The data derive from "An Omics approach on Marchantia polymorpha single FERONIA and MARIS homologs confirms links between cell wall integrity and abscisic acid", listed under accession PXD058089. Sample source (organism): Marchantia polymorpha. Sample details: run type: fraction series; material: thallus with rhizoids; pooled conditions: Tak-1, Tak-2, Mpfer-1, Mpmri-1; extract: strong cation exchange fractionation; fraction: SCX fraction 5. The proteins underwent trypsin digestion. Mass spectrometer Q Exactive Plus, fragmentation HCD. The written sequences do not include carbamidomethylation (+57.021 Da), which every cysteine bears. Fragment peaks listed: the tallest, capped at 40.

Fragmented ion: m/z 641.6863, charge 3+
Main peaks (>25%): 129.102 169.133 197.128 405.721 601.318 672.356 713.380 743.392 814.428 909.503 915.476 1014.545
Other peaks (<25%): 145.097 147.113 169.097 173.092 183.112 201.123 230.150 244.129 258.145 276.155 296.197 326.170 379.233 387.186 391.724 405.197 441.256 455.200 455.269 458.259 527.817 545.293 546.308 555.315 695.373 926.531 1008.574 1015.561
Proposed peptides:
1. TKEVSPAPVVTAAAPVEEK - 99%
Modifications: none
Mass error: +0.5 ppm
Share of listed intensity explained: 90%
Bonds covered: 14 of 18
Protein's organism: Marchantia polymorpha
Neutral mass: 1922.037 Da
Assignments: 129.102 [y1-H2O] | 145.097 [int(TA-CO)] | 147.113 [y1] | 169.097 [int(PA)] | 169.133 [int(PV-CO)] | 173.092 [int(TA)] | 183.112 [int(VT-H2O)] | 197.128 [int(PV)] | 201.123 [int(VT)] | 230.150 [b2] | 244.129 [int(TAA)] | 258.145 [y2-H2O] | 276.155 [y2] | 296.197 [int(PVV)] | 326.170 [int(PVE)] | 387.186 [y3-H2O] | 405.197 [y3] | 405.721 [b8²⁺] | 458.259 [b4] | 545.293 [b5] | 546.308 [b11-H2O²⁺] | 555.315 [b11²⁺] | 601.318 [y5] | 672.356 [y6] | 695.373 [b7-H2O] | 713.380 [b7] | 743.392 [y7] | 814.428 [y8] | 909.503 [b9] | 915.476 [y9] | 1008.574 [b10] | 1014.545 [y10]